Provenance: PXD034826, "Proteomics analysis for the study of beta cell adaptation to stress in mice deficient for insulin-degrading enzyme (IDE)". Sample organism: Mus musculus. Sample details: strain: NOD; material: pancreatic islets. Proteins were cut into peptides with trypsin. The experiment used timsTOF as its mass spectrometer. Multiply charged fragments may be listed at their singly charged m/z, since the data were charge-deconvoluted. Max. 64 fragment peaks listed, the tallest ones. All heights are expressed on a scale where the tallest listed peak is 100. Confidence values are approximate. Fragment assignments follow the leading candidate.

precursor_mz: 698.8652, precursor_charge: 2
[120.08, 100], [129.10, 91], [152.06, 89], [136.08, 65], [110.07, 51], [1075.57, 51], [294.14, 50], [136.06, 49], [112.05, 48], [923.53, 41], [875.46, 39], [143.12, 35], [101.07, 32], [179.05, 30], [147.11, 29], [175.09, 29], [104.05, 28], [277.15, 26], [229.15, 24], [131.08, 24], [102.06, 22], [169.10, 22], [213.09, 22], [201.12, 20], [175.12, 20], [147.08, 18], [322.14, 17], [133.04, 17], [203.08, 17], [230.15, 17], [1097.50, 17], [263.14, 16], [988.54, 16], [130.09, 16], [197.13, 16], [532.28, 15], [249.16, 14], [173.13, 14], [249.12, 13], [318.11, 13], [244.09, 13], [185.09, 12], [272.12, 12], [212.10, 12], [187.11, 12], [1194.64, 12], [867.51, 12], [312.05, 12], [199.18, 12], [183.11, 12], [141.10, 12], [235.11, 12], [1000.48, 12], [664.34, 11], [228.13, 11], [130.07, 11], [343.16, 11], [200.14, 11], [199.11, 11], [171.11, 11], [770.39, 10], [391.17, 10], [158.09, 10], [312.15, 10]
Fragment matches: 147.11 y1+ +K, 923.53 y8+, 1194.64 y11+ +DGV, 203.08 b2+ +MA, 318.11 b3+ +D, 129.10 y1-H2O+, 130.09 y1-NH3+, 175.09 a2+, 102.06 Imm-E, 104.05 Imm-M, 110.07 Imm-H
Potential peptides:
#1 MADGVANVEHILK - 90%
Mass error: -1.6 ppm
Source protein: Cytosolic 5'-nucleotidase 3A (Nt5c3a, Q9D020)
Order not shown by the fragments: M1-A2, G4-V5, A6-L12